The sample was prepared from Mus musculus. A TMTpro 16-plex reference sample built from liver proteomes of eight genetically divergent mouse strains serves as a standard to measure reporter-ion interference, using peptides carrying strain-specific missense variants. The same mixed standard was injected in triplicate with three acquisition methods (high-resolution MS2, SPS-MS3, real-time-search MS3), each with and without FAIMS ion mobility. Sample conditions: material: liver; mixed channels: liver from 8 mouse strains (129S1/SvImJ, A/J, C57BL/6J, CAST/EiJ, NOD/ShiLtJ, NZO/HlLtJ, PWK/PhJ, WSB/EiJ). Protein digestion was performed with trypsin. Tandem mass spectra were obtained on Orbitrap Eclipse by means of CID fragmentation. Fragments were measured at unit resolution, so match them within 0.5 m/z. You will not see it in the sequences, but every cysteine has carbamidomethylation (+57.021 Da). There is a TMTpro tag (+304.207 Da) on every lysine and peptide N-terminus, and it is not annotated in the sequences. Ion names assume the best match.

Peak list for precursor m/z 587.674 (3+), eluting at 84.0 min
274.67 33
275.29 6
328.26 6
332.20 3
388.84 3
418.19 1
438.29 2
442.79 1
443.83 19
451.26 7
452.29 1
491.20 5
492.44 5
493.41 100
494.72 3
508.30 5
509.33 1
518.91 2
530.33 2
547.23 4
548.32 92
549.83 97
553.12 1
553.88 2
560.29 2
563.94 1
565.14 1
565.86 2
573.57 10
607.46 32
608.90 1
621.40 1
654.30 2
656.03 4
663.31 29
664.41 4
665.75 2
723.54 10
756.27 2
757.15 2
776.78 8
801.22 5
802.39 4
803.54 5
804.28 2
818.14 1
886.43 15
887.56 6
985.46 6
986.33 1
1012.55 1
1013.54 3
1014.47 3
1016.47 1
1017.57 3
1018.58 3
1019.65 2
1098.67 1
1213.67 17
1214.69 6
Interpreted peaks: 451.26: y1 +K, 548.32: y2 +P, 274.67: y2^2, 663.31: y3 +D, 332.20: y3^2, 388.84: y4^2 +L, 438.29: y5^2 +V, 560.29: b3 +PSA, 723.54: b4 +Y, 886.43: b5 +Y, 443.83: b5^2, 985.46: b6 +V, 493.41: b6^2, 549.83: b7^2 +L, 1213.67: b8 +D, 607.46: b8^2, 656.03: b9^2 +P, 452.29: y1+i, 664.41: y3+i, 887.56: b5+i, 986.33: b6+i, 1214.69: b8+i
Leading candidate: PSAYYVLDPK
Reliability: 99%
Also possible: nothing close
Modified residues: only the fixed ones
Chemical formula: C71[13C]14H131N13[15N]4O22
Theoretical neutral mass: 1760.0006 Da
Backbone bonds with an ion: 7 of 9
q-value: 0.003
Neutral mass: 1760.000 Da
Residues the ladder does not order: P1-A3